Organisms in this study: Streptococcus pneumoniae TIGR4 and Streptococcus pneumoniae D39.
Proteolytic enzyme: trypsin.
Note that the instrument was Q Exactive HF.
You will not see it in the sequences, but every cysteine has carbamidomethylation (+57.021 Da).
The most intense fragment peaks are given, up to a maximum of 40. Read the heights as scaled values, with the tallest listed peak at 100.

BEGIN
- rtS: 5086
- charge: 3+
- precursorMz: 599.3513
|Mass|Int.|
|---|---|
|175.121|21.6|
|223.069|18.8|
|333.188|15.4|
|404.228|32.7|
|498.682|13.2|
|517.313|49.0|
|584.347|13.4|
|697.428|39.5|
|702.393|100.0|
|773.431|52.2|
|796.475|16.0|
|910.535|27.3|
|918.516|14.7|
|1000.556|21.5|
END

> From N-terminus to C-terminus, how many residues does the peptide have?
Residue count: 17.

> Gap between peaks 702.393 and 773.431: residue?
The step is 71.038; alanine (A) has residue mass 71.037 and matches it.

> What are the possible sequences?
{"KLEVNLVNLAGQLASAR": "confident"}

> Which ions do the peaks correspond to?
[(175.121, "y(1)"), (333.188, "y(3)"), (404.228, "y(4)"), (517.313, "y(5)"), (702.393, "y(7)"), (773.431, "y(8)"), (1000.556, "y(10)"), (584.347, "b(5)"), (697.428, "b(6)"), (910.535, "b(8)")]

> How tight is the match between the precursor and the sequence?
That is an error of +0.3 ppm, since the calculated m/z is 599.3511.

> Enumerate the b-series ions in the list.
b5, b6 and b8.

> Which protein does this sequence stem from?
DNA repair protein RecN (recN, A0A0H2ZQS2, Streptococcus pneumoniae), residues 353 to 369.